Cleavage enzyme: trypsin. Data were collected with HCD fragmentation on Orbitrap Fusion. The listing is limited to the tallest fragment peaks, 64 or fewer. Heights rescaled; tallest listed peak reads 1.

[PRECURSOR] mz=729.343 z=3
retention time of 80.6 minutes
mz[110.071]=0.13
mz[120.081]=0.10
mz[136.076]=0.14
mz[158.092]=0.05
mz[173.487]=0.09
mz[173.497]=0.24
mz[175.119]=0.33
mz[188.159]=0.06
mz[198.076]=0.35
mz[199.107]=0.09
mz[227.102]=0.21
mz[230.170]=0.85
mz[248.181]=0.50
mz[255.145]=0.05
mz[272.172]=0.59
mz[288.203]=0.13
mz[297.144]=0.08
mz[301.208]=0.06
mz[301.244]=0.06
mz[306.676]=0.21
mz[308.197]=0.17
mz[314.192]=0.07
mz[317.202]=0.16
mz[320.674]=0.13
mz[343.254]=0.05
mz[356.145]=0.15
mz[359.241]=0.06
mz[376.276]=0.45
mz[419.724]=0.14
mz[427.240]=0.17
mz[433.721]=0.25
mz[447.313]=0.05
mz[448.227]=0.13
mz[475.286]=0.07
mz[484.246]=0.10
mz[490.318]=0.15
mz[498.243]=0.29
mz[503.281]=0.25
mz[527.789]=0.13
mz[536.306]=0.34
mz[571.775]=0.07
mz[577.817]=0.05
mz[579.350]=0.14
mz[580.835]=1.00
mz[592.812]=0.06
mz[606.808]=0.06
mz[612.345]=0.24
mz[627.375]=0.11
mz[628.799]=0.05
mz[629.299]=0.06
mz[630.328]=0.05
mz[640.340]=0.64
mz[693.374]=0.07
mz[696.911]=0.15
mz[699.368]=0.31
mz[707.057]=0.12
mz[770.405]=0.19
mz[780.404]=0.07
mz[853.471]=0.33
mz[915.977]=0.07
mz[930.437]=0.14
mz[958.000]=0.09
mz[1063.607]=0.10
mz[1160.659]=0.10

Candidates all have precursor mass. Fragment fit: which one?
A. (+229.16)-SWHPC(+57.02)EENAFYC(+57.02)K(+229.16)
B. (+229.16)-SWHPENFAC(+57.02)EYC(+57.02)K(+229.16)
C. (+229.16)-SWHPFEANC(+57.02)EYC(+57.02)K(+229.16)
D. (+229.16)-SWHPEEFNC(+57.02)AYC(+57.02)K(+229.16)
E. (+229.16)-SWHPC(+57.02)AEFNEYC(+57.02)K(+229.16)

Option: D; peptide: (+229.16)-SWHPEEFNC(+57.02)AYC(+57.02)K(+229.16). b and y ions that find a matching peak: 7 for A, 8 for B, 7 for C, 13 for D and 7 for E.

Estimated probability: 99%
Interpreted peaks:
376.276  y1 +K(+229.16)
536.306  y2 +C(+57.02)
699.368  y3 +Y
770.405  y4 +A
930.437  y5 +C(+57.02)
317.202  b1 +(+229.16)-S
503.281  b2 +W
640.340  b3 +H
320.674  b3++
433.721  b5++ +PE
498.243  b6++ +E
571.775  b7++ +F
628.799  b8++ +N
475.286  a2
612.345  a3
356.145  internal PEE
110.071  immonium H
120.081  immonium F
136.076  immonium Y
230.170  cleaved tag
629.299  b8++ M+1